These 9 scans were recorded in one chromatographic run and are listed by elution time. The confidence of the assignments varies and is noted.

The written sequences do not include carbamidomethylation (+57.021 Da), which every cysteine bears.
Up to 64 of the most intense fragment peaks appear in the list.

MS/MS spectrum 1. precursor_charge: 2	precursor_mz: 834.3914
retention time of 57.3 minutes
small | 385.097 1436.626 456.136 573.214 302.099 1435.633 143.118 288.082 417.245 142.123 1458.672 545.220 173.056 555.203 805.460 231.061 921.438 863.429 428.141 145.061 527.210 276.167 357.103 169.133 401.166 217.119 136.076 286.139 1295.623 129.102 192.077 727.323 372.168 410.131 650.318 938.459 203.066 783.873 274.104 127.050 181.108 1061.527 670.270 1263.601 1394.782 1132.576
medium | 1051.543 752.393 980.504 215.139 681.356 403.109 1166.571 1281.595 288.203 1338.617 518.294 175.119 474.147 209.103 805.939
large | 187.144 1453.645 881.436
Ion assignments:
175.119 → y1
288.203 → y2
938.459 → y8
1051.543 → y9
1166.571 → y10
1295.623 → y11
1458.672 → y12
209.103 → b2
372.168 → b3
921.438 → y8-NH3
181.108 → a2
136.076 → immonium Y
Top candidate: AHYEDLAEEAYSLR at M+1
Confidence in the match: fairly confident, 90%
PTMs: none
Calculated monoisotopic mass: 1665.7635 Da
Organism: Myxococcus xanthus

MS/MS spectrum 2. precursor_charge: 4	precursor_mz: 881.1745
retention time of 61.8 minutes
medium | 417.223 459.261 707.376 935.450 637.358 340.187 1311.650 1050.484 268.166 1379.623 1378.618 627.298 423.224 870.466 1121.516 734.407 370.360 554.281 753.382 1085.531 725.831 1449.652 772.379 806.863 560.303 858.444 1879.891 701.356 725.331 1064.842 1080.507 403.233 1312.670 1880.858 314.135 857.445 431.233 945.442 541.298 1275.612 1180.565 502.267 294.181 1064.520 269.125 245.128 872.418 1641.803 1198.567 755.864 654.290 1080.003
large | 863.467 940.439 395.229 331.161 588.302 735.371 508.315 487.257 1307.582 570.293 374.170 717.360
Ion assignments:
417.223 → y4
554.281 → y5
701.356 → y6
772.379 → y7
935.450 → y8
1050.484 → y9
1121.516 → y10
1307.582 → y12
654.290 → y12^2
1378.618 → y13
1449.652 → y14
725.331 → y14^2
806.863 → y15^2
1879.891 → y18
940.439 → y18^2
627.298 → y18^3
331.161 → b3
1641.803 → b16
314.135 → b3-NH3
755.864 → b15-H2O^2
268.166 → int IPG
431.233 → int PGLY
502.267 → int PGLYA
725.831 → y14^2+i
1379.623 → y13+i
Top candidate: TQTPAEGSPKNQSTTIPGLYAAGEADYAFHGANR at M+1
Confidence in the match: fairly confident, 85%
PTMs: none
Calculated monoisotopic mass: 3519.6655 Da
Organism: Myxococcus xanthus

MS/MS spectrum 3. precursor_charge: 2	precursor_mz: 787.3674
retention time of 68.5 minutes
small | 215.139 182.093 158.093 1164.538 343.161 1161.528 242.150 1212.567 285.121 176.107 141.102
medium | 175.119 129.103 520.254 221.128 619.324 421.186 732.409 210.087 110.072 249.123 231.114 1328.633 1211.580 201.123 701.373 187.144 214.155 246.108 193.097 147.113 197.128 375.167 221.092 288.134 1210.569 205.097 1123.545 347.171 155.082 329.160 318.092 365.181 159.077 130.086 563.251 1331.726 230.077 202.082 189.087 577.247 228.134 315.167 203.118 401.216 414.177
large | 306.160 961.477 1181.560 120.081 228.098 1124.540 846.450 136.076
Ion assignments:
175.119 → y1
306.160 → y2
421.186 → y3
520.254 → y4
619.324 → y5
732.409 → y6
846.450 → y7
961.477 → y8
1124.540 → y9
1181.560 → y10
1328.633 → y11
246.108 → b3
158.093 → y1-NH3
1164.538 → y10-NH3
228.098 → b3-H2O
375.167 → b4-H2O
189.087 → int ST
193.097 → int GY-CO
202.082 → int N[+0.9840]N-CO
205.097 → int FG
221.092 → int GY
221.128 → int TF-CO
228.134 → int NL
230.077 → int N[+0.9840]N
231.114 → int TF-H2O
249.123 → int TF
343.161 → int N[+0.9840]NL
120.081 → immonium F
136.076 → immonium Y
Top candidate: GSTFGYN[+0.9840]NLVVDMR
Confidence in the match: confident, 98%
PTMs: deamidation on N7
Calculated monoisotopic mass: 1572.7242 Da
Precursor mass error: -2.5 ppm
Organism: Myxococcus xanthus

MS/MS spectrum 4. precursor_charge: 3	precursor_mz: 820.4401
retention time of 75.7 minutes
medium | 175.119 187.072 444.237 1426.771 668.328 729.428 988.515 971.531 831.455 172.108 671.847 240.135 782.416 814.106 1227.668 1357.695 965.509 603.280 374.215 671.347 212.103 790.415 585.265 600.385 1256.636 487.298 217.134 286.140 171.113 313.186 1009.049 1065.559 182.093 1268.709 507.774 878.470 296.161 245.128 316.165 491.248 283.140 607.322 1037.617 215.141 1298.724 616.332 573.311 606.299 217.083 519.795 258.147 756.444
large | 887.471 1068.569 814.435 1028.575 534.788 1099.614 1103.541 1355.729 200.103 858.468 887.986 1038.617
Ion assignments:
175.119 → y1
374.215 → y3
487.298 → y4
600.385 → y5
729.428 → y6
858.468 → y7
1028.575 → y9
1099.614 → y10
1227.668 → y11
1298.724 → y12
1355.729 → y13
1426.771 → y14
1009.049 → y19^2
200.103 → b2
313.186 → b3
782.416 → b7
616.332 → b12^2
182.093 → b2-H2O
296.161 → b3-NH3
668.328 → b6-NH3
878.470 → b8-NH3
507.774 → b9-H2O^2
607.322 → b12-H2O^2
671.347 → b13-H2O^2
671.847 → b13-NH3^2
172.108 → a2
814.106 → precursor-H2O^3
814.435 → precursor-NH3^3
171.113 → int GL
240.135 → int EK-H2O
258.147 → int EK
Top candidate: QALEKDPLHAGAQAGLEELLAQR at M+1
Confidence in the match: confident, 99%
PTMs: none
Calculated monoisotopic mass: 2457.2976 Da
Organism: Myxococcus xanthus

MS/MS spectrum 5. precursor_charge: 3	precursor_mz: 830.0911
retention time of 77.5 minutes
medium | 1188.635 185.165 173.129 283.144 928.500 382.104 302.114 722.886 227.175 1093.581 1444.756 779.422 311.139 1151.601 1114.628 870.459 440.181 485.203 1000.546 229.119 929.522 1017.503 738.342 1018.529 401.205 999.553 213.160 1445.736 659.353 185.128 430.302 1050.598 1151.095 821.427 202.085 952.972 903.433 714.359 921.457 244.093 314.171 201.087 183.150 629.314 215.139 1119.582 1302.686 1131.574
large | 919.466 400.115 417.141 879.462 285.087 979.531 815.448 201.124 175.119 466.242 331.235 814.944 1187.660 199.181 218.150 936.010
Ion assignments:
218.150 → y2
331.235 → y3
430.302 → y4
1050.598 → y9
1187.660 → y10
1302.686 → y11
1444.756 → y13
722.886 → y13^2
779.422 → y14^2
814.944 → y15^2
879.462 → y16^2
936.010 → y17^2
979.531 → y18^2
1093.581 → y20^2
1151.095 → y21^2
302.114 → b2
417.141 → b3
201.124 → y2-NH3
714.359 → y13-NH3^2
870.459 → y16-H2O^2
314.171 → int LEA
401.205 → int SLEA
815.448 → y15^2+i
1151.601 → y21^2+i
Top candidate: WDDLSLEAIAADHQHNLQVLAK at M+1
Confidence in the match: confident, 99%
PTMs: none
Calculated monoisotopic mass: 2486.2554 Da
Organism: Myxococcus xanthus

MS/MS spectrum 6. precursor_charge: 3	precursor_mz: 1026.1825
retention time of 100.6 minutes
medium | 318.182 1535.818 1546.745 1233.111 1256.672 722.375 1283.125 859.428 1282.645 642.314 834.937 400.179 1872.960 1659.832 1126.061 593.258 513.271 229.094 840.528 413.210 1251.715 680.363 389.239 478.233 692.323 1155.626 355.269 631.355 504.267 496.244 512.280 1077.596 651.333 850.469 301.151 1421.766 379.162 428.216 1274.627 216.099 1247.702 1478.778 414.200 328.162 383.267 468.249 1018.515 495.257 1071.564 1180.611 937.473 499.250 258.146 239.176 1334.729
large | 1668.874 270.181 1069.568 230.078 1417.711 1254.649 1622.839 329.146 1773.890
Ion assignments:
389.239 → y3
504.267 → y4
651.333 → y5
722.375 → y6
859.428 → y7
1069.568 → y9
1254.649 → y11
1546.745 → y13
1773.890 → y15
1872.960 → y16
1018.515 → y17^2
1126.061 → y19^2
1233.111 → y21^2
1282.645 → y22^2
414.200 → b4
513.271 → b5
1417.711 → b13
1659.832 → b15
258.146 → y2-H2O
1180.611 → y10-NH3
495.257 → b5-H2O
496.244 → b5-NH3
329.146 → int N[+0.9840]NV
379.162 → int TNY
428.216 → int N[+0.9840]NVV
478.233 → int VTNY
Top candidate: AIN[+0.9840]NVVDVTNYVNLEYGQPLHAFDLEK
Confidence in the match: leaning, 75%
Alternatives: AINN[+0.9840]VVDVTNYVNLEYGQPLHAFDLEK (doubtful, 20%)
Organism: Myxococcus xanthus

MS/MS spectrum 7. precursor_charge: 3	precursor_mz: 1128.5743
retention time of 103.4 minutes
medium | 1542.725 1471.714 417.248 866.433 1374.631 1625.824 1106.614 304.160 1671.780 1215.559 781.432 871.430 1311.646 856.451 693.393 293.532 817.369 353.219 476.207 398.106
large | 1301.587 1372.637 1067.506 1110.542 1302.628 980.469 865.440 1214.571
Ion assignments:
304.160 → y2
417.248 → y3
693.393 → y5
865.440 → y7
980.469 → y8
1067.506 → y9
1214.571 → y10
1301.587 → y11
1372.637 → y12
1471.714 → y13
1542.725 → y14
1671.780 → y15
1106.614 → b11
856.451 → b17^2
Top candidate: IVREPGALAQAFSTAQAEAVASFSN[+0.9840]GDLYIER at M+1
Confidence in the match: fairly confident, 90%
PTMs: deamidation on N25
Calculated monoisotopic mass: 3381.6841 Da

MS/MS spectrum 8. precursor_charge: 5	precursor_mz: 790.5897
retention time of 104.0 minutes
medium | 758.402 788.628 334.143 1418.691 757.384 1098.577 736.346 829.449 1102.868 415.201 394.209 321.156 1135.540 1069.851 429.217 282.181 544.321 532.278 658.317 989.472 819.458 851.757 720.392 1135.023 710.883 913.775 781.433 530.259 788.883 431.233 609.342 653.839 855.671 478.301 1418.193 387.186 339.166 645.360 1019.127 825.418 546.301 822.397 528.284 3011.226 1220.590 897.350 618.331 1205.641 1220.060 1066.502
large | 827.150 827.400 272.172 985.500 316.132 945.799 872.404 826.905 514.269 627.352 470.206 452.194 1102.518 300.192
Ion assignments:
272.172 → y2
530.259 → y4
658.317 → y5
757.384 → y6
872.404 → y7
985.500 → y8
1098.577 → y9
618.331 → y10^2
653.839 → y11^2
825.418 → y14^2
1066.502 → y18^2
1135.023 → y19^2
1220.060 → y21^2
1418.193 → y24^2
945.799 → y24^3
989.472 → y25^3
1069.851 → y28^3
300.192 → b3
431.233 → b4
532.278 → b5
645.360 → b6
282.181 → b3-H2O
514.269 → b5-H2O
627.352 → b6-H2O
781.433 → b8-H2O
316.132 → int PSM
334.143 → int TMT
339.166 → int PGPS
470.206 → int PGPSM
1418.691 → y24^2+i
Top candidate: VVTMTIPGPSMPWLGIHEDTHN[+0.9840]DIAHLLDVQEEPR
Confidence in the match: fairly confident, 85%
PTMs: deamidation on N22
Calculated monoisotopic mass: 3947.9186 Da
Precursor mass error: -1.6 ppm
Organism: Myxococcus xanthus

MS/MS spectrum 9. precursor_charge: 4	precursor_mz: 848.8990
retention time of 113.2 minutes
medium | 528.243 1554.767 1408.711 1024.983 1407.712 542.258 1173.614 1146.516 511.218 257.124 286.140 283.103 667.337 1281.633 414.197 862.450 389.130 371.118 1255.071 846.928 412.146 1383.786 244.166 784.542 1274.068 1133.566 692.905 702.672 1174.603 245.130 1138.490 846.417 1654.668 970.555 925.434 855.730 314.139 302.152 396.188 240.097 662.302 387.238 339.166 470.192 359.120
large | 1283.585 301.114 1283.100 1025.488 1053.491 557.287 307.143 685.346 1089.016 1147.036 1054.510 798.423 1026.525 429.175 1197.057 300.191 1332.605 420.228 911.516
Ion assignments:
307.143 → y2
420.228 → y3
557.287 → y4
685.346 → y5
798.423 → y6
911.516 → y7
1026.525 → y8
1173.614 → y9
1407.712 → y11
1554.767 → y12
846.417 → y13^2
1024.983 → y16^2
1053.491 → y17^2
702.672 → y17^3
1089.016 → y18^2
1146.516 → y19^2
1197.057 → y20^2
1283.100 → y22^2
855.730 → y22^3
1332.605 → y23^2
300.191 → b3
1274.068 → y22-H2O^2
257.124 → int QQ
286.140 → int LN[+0.9840]G
301.114 → int N[+0.9840]GQ
389.130 → int GDTD
414.197 → int LN[+0.9840]GQ
429.175 → int N[+0.9840]GQQ
1025.488 → y16^2+i
1408.711 → y11+i
Top candidate: SVLN[+0.9840]GQQVGDTDAGPEMHFSFFDLIQHLCK at M+1
Confidence in the match: leaning, 80%

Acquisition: Sample organism: Myxococcus xanthus DK 1622. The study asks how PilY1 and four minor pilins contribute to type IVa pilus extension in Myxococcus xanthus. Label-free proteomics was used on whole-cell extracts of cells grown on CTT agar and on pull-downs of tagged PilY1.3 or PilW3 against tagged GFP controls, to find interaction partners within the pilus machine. The sample: strain: DK1622 derivative. Protease for the digest: trypsin. MS/MS acquired on Q Exactive.